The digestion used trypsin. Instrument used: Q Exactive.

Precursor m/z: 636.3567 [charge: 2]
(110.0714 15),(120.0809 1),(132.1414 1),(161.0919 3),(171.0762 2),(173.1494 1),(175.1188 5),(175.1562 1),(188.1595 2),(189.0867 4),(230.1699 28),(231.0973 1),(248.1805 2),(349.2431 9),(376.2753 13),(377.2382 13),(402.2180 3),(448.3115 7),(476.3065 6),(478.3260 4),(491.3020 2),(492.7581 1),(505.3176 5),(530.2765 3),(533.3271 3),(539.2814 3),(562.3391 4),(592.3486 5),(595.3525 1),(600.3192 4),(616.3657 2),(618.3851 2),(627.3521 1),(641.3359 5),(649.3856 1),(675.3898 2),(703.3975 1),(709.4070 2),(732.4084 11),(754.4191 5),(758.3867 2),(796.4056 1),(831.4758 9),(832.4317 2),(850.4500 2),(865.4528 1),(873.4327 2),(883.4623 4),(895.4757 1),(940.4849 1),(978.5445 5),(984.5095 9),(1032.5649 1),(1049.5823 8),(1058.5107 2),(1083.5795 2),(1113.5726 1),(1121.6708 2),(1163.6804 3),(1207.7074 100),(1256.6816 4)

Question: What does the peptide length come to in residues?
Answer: 7 residues in total.

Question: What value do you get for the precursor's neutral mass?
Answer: The neutral mass is 1270.699 Da, from (m/z − 1.00728) × 2.

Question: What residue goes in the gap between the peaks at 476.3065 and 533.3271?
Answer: Here the gap is 57.0206, a match for glycine (G) with its residue mass of 57.0215.

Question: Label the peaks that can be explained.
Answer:
immonium F	120.0809
intact tag	230.1699
a1+	349.2431
y1+	376.2753
b1+	377.2382
a2+	448.3115
b2+	476.3065
y2+	505.3176
b3+	533.3271
y3+	592.3486
b4-CH4SO+	616.3657
parent-H2O++	627.3521
y4-CH4SO+	675.3898
b5-CH4SO+	703.3975
y5-CH4SO+	732.4084
y5+	796.4056
y6-CH4SO+	831.4758
y6+	895.4757

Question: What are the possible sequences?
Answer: [+229.1629]-FVGM[+15.9949]SEK[+229.1629] (99%)